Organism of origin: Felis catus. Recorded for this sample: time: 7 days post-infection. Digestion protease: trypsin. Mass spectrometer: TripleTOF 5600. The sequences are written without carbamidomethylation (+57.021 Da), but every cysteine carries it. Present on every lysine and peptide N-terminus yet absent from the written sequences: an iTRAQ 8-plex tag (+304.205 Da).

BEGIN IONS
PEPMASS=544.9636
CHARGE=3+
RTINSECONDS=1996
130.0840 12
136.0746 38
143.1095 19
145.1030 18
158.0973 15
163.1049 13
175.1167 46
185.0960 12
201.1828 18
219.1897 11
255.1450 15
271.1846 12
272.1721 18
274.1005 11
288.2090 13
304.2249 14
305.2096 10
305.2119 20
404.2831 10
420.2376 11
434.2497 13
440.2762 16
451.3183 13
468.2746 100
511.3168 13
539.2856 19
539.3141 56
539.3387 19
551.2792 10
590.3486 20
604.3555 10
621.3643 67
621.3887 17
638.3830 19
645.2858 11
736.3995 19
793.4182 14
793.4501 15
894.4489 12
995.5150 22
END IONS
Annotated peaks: 175.1167: y1, 621.3643: y5, 736.3995: y6, 793.4182: y7, 995.5150: y9, 468.2746: b1, 539.3141: b2, 638.3830: b3, 604.3555: y5-NH3, 440.2762: a1, 511.3168: a2, 539.2856: p-NH3+++, 274.1005: int. TGD, 136.0746: imm Y, 305.2119: cleaved tag
Proposed peptide: YAVTTGDYGIIR
Chance of being right: 0.99
Monoisotopic mass: 1631.8826 Da
Bond coverage: 7 of 11
Source protein: Coatomer subunit alpha (COPA, A0ABI7WVH3)
Measured neutral mass: 1631.869 Da
Order taken from the database: Y8-I11